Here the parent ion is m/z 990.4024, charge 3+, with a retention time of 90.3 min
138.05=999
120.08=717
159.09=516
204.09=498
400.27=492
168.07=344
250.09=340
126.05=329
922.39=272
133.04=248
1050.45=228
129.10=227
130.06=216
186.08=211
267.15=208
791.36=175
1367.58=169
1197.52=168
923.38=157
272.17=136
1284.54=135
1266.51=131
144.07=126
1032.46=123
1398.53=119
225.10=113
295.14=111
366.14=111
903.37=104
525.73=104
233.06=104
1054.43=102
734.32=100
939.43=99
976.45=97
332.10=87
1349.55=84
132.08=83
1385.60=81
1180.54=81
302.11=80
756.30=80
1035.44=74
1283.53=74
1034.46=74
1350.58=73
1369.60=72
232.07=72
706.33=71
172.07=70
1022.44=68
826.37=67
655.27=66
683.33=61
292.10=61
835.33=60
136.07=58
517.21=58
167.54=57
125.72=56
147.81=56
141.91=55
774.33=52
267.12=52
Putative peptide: FFTSHNGMQFSTWDNDNDKFEGNC[+57.0215]A
Confidence: 90%
Alternatives: n/a
Mods: carbamidomethylation on C24
Matched intensity: 41%
Bond coverage: 11 of 24
Protein match: Fibrinogen gamma chain (FGG, P02679)
Protein positions: 329-353
Protein's organism: Homo sapiens
Order not fixed by the main ion series: T3-N6, D14-D16, N17-N23, C24-A25
Identified fragments: imm. F (120.08) | imm. W (159.09) | y2 (250.09) | b8 (922.39) | imm. C(cam) (133.04) | b9 (1050.45) | a2 (267.15) | b7 (791.36) | b12-H2O (1367.58) | b10 (1197.52) | b11 (1284.54) | y12 (1398.53) | b2 (295.14) | b9++ (525.73) | y9 (1054.43) | b6 (734.32) | GNC[+57.0215] internal (332.10) | b12 (1385.60) | y2-H2O (232.07) | a6 (706.33) | b14-NH3++ (835.33) | b9-NH3++ (517.21) | b7-NH3 (774.33)

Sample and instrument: The sample derives from Homo sapiens. Conditioned media (48 h supplement-free culture or L-PRF), 3 kDa ultrafiltration, BCA assay, 10 µg protein trypsin digested; 0.5 µg peptides on Ultimate 3000 nano-LC with Orbitrap Exploris 480, label-free quantitation. Conditions of this sample: material: L-PRF conditioned medium; extract: conditioned medium, 3 kDa ultrafiltration. Peptides were produced with trypsin as the protease. Method used for fragmentation: HCD.